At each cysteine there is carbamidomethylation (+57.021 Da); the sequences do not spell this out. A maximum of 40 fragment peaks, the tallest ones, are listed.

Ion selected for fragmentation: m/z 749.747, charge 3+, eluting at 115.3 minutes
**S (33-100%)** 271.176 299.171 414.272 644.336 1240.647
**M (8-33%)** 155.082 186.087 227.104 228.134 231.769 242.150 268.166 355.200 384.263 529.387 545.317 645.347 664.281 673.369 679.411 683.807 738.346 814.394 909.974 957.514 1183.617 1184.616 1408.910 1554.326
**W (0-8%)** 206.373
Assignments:
m/z 155.08: PG internal
m/z 186.09: QG internal
m/z 227.10: PE internal
m/z 228.13: b3
m/z 242.15: IQ internal
m/z 268.17: LPG internal
m/z 271.18: a4
m/z 299.17: b4
m/z 355.20: PGIS internal
m/z 414.27: y4
m/z 545.32: y5
m/z 673.37: y6
m/z 679.41: b8
m/z 909.97: y18-NH3²⁺
m/z 957.51: y9
m/z 1183.62: y11
m/z 1184.62: y11 M+1
m/z 1240.65: y12
Best match: IGGALPGISIQGPEGNLQMPGIK
Certainty: probable, 90%
Elemental formula: C99H167N27O30S
Theoretical neutral mass: 2246.2093 Da
Share of listed intensity explained: 68%
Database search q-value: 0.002
Organism: Mus musculus
Measured neutral mass: 2246.219 Da
Termini: one end was not made by the enzyme
Order taken from the database: I1-G3, L5-I8, S9-Q11, P13-E14, G15-L17, P20-K23

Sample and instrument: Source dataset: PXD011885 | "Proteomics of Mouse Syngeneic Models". Taxonomy: Mus musculus. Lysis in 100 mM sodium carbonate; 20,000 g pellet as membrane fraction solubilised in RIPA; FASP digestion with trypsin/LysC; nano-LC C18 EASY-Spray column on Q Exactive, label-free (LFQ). Conditions of this sample: strain: 4T1; tumor type: breast cancer; extract: membrane-enriched fraction. Peptides were generated by digestion with trypsin. MS2 spectra: HCD, acquired on Q Exactive.